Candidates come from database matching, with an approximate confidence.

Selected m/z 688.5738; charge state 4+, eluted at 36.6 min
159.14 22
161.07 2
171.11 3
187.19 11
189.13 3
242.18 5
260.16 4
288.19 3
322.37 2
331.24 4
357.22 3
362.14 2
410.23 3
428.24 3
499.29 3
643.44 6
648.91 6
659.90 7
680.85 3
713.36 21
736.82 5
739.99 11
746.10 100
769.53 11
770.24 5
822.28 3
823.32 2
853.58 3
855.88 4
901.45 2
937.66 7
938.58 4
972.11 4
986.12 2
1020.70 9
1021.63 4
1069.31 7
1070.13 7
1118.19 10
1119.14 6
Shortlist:
1. SVTSAAPPS[+79.9663]PATTHQHSLEEPSNGIR, probability 0.75
2. SVTSAAPPSPATTHQHS[+79.9663]LEEPSNGIR, probability 0.05
3. other, probability 0.20
The site of the modification is ambiguous.
Peaks accounted for for the first candidate:
* 159.14 = a2
* 187.19 = b2
* 260.16 = a3
* 322.37 = y6 2+
* 357.22 = b4-H2O
* 428.24 = b5-H2O
* 499.29 = b6-H2O
* 643.44 = y6
* 713.36 = y19 3+ or y20-H3PO4 3+
* 746.10 = y20 3+
* 769.53 = y21 3+
* 853.58 = y15 2+
* 901.45 = y8
* 937.66 = y17 2+
* 972.11 = y18-H3PO4 2+
* 1020.70 = y19-H3PO4 2+ or y18 2+
* 1118.19 = y20 2+

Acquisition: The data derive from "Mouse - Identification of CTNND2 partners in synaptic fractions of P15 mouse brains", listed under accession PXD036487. In terms of species, the sample is from Mus musculus. Proteins were digested with trypsin. Fragment spectra were generated by HCD and measured on Orbitrap Fusion. MS2 resolution: low (0.5 m/z tolerance).